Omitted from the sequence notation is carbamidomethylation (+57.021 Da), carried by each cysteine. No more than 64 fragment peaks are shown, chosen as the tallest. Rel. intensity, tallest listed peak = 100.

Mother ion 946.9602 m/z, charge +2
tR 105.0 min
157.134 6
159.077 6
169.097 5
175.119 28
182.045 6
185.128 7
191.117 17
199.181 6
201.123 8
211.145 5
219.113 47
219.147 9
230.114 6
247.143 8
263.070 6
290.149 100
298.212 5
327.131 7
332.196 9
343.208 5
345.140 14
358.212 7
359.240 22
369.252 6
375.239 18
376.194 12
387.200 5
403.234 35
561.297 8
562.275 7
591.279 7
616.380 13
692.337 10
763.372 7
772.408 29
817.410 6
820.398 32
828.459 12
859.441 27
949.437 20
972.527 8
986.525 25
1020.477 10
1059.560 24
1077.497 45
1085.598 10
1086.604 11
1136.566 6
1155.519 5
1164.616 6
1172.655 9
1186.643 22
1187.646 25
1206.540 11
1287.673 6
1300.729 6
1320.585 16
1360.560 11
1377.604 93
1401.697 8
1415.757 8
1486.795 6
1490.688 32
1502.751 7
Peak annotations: 157.13 = int AL-CO; 175.12 = y1; 185.13 = int AL; 191.12 = a2; 219.11 = b2; 290.15 = b3; 298.21 = int ALI; 332.20 = int FAL; 359.24 = y3; 375.24 = a4; 403.23 = b4; 561.30 = y5; 692.34 = y6; 763.37 = y7; 820.40 = y8; 949.44 = y9; 1020.48 = y10; 1077.50 = y11; 1206.54 = y12; 1320.59 = y13; 1377.60 = y14; 1490.69 = y15
Proposed peptides:
1. AFALIGNEGAEGAMSDAIR: high, 99%
Mods: none; Error: -2.1 ppm; From protein: DNA repair protein RecN (recN, Q5LU51); Residues: 230-248; Protein's organism: Ruegeria pomeroyi; Order not shown by the fragments: A1-F2, S15-D16, A17-I18
Another precursor seems to contribute: FVSAADITVGTPDISLAGR (2+), giving 247.14 = b2; 591.28 = b6; 616.38 = y6; 828.46 = y8; 986.53 = y10; 1085.60 = y11; 1186.64 = y12

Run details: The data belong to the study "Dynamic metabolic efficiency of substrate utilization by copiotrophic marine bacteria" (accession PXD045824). Species listed for the study: Alteromonas macleodii and Ruegeria pomeroyi DSS-3. Peptides were generated by digestion with trypsin. The measurements were made on Orbitrap Fusion.